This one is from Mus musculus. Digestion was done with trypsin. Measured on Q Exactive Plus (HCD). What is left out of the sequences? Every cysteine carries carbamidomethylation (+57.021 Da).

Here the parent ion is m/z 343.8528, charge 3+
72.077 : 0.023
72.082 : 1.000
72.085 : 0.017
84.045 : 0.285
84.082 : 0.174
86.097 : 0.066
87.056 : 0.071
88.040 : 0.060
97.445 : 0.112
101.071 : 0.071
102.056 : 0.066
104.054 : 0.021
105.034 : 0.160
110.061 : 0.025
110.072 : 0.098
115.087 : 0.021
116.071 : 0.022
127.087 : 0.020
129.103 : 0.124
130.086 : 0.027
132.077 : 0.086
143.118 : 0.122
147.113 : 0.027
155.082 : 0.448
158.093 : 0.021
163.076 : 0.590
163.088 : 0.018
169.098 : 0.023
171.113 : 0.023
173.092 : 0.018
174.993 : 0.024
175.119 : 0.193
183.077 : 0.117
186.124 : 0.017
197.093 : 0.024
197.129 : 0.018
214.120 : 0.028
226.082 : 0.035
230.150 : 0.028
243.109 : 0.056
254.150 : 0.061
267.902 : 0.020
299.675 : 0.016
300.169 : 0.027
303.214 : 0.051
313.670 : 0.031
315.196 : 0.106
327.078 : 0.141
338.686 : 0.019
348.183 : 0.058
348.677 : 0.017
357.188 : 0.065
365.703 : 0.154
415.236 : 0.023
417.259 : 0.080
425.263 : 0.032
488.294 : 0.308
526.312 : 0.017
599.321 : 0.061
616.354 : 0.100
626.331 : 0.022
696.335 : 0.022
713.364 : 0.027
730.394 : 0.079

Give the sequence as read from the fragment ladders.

The precursor at m/z 343.8528, charge 3+, has a neutral mass of 1028.537 Da.

y ladder as read from the C-terminus, with water plus a proton (19.018) as the base:
y1 175.119: +156.101 = R
y2 303.214: +128.095 = K
y3 417.259: +114.045 = N
y4 488.294: +71.035 = A
y5 616.354: +128.060 = Q
y6 730.394: +114.040 = N
Whole peptide (MH+) minus the last y ion: 299.15 = a gap that could be L/I + W

Sequence with mass gaps: <299.15>NQANKR.

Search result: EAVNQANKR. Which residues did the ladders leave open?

EAV accounts for the 299.15 gap (calc. 299.148).
Its calculated mass is 1028.536 Da, and the precursor gives 1028.537.

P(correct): 99%
Fragment ions:
72.082 immonium V
488.294 y4
84.045 immonium E-H2O
175.119 y1
84.082 immonium K-NH3
365.703 y6++
143.118 internal AV-CO
183.077 b2-H2O
616.354 y5
417.259 y3
730.394 y6
87.056 immonium N
101.071 immonium Q
102.056 a1
357.188 y6-NH3++
599.321 y5-NH3
243.109 internal NQ
303.214 y2
214.120 internal VN
713.364 y6-NH3
300.169 y5-NH3++
415.236 y7++
171.113 internal AV
158.093 y1-NH3
173.092 a2
186.124 internal VN-CO